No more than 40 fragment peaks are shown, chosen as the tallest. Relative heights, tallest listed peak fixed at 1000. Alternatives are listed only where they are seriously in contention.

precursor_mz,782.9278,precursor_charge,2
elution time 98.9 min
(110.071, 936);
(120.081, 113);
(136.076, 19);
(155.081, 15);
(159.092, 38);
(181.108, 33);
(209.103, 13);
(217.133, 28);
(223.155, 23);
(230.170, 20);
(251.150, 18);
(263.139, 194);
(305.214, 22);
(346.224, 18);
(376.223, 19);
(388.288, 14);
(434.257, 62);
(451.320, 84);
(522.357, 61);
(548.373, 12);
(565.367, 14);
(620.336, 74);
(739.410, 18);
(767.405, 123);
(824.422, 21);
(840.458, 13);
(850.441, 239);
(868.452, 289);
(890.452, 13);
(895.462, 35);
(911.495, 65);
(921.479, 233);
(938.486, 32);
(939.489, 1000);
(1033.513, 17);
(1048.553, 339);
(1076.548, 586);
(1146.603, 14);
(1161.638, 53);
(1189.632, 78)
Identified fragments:
m/z 263.139: y2 +PF
m/z 376.223: y3 +I
m/z 434.257: b1 +(+304.21)-E
m/z 620.336: b2 +W
m/z 767.405: b3 +F
m/z 868.452: b4 +T
m/z 939.489: b5 +A
m/z 1076.548: b6 +H
m/z 1189.632: b7 +I
m/z 850.441: b4-H2O
m/z 921.479: b5-H2O
m/z 739.410: a3
m/z 840.458: a4
m/z 911.495: a5
m/z 1048.553: a6
m/z 1161.638: a7
m/z 181.108: AH-CO internal
m/z 209.103: AH internal
m/z 223.155: HI-CO internal
m/z 251.150: HI internal
m/z 110.071: imm(H)
m/z 120.081: imm(F)
m/z 159.092: imm(W)
m/z 305.214: tag ion
Proposed sequence: (+304.21)-EWFTAHIIPF, very strong, 99%
Modifications: a TMTpro tag on the N-terminus; Molecular formula: C72[13C]7H110N14[15N]2O17; Theoretical neutral mass: 1563.8410 Da; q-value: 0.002; From protein: Palmitoyl-protein thioesterase 1 (Ppt1, P45479); Position in protein: 295-304; Organism: Rattus norvegicus; Measured neutral mass: 1563.841 Da; Termini: one end was not made by the enzyme; Residues the ladder does not order: P9-F10

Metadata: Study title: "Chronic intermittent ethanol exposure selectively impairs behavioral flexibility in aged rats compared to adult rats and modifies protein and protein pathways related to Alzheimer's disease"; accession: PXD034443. The sample analysed here came from Rattus norvegicus. The peptides come from proteins digested with trypsin. Instrument of acquisition: Q Exactive HF.